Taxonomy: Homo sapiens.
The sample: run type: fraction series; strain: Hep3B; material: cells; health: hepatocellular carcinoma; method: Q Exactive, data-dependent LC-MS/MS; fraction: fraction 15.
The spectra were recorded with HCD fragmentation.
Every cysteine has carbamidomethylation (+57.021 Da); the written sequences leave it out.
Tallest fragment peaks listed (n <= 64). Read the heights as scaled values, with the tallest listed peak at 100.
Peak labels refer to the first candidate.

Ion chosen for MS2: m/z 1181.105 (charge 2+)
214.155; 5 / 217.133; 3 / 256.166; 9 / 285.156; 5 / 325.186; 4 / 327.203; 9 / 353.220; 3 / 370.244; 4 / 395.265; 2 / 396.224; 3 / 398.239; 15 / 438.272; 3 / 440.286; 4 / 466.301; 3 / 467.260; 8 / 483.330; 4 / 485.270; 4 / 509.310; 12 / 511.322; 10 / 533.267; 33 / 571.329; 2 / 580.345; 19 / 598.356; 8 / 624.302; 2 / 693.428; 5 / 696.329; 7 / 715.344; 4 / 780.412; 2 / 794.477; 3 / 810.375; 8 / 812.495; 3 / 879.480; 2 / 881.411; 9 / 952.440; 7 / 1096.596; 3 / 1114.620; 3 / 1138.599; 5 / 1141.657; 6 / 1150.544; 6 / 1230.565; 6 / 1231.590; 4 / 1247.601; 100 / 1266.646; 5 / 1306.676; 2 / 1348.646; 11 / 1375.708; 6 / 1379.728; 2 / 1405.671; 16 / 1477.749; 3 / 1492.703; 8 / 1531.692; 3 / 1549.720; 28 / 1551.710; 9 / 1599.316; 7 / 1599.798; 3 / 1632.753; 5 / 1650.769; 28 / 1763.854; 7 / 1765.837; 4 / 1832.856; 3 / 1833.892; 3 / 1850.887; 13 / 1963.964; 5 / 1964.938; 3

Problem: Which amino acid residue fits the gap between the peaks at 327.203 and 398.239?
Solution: Delta = 71.036; match: alanine (A) (residue mass 71.037).

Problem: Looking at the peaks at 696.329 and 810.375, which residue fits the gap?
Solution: They sit 114.046 apart, and that matches asparagine (N) (residue mass 114.043).

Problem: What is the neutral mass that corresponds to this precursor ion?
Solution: 2360.195 Da, where the mass equals 2 times (m/z − 1.00728).

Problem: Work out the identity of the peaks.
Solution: y5 at 533.267; y6 at 696.329; y7 at 810.375; y8 at 881.411; y9 at 952.440; y11 at 1150.544; y12 at 1247.601; y12++ at 624.302; y13 at 1348.646; y14 at 1405.671; y15 at 1492.703; y16 at 1549.720; y17 at 1650.769; y18 at 1763.854; y19 at 1850.887; y20 at 1963.964; b3 at 256.166; b4 at 327.203; b5 at 398.239; b6 at 511.322; b7 at 598.356; b9 at 812.495; b13 at 1114.620; y12-NH3 at 1230.565; y17-H2O at 1632.753; b7-H2O at 580.345; b8-H2O at 693.428; b9-H2O at 794.477; b13-H2O at 1096.596; a5 at 370.244; a6 at 483.330

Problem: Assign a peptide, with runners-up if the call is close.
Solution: AALAALSLTGSGTPPTAANYPSSSR (confidence 0.99)

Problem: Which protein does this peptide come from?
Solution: Serine/arginine repetitive matrix protein 2 (SRRM2, Q9UQ35), residues 2304 to 2328.

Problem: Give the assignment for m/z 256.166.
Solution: m/z 256.166 represents b3, namely the first 3 residues (AAL), charge 1+.